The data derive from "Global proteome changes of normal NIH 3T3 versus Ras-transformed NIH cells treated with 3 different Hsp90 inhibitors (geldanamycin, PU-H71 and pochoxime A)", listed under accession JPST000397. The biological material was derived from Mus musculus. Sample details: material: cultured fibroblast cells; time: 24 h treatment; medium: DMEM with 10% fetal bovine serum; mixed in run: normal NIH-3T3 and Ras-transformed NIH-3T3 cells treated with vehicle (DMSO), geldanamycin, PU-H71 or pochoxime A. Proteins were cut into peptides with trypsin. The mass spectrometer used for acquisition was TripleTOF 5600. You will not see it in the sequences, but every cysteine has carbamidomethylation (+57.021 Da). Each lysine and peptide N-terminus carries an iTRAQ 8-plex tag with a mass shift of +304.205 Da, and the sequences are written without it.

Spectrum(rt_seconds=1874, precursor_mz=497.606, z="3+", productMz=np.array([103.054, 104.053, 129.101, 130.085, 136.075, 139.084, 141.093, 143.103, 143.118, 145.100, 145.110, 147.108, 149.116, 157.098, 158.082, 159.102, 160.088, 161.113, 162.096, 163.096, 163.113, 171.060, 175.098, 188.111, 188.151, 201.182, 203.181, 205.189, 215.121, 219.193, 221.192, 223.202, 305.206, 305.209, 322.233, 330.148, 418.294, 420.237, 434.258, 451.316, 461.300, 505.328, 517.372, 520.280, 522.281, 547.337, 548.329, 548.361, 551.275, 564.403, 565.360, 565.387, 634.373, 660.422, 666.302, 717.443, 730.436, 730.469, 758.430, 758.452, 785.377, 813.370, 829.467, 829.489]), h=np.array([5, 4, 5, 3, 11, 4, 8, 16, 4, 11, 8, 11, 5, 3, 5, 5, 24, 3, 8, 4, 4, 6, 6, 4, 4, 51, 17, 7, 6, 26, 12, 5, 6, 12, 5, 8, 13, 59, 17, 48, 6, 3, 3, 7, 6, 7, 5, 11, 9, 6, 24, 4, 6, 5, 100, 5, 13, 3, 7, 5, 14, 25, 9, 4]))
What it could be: {"DMDFLNK": "99%"}
Molecular formula: C52[13C]14H107N15[15N]2O19S
Calculated mass: 1489.8060 Da
Intensity explained: 40%
Bond coverage: 6 of 6
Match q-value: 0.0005
Protein: Phosphatidylinositol 5-phosphate 4-kinase type-2 gamma (Pip4k2c, Q91XU3)
Protein positions: 242-248
Protein's organism: Mus musculus
Stretches of unproven order: none
What each peak is:
Imm-M: 104.05
whole tag: 305.21
b(1): 420.24
y(1): 451.32
y(2)-NH3: 548.33
b(2): 551.28
y(2): 565.36
b(3): 666.30
a(4): 785.38
b(4): 813.37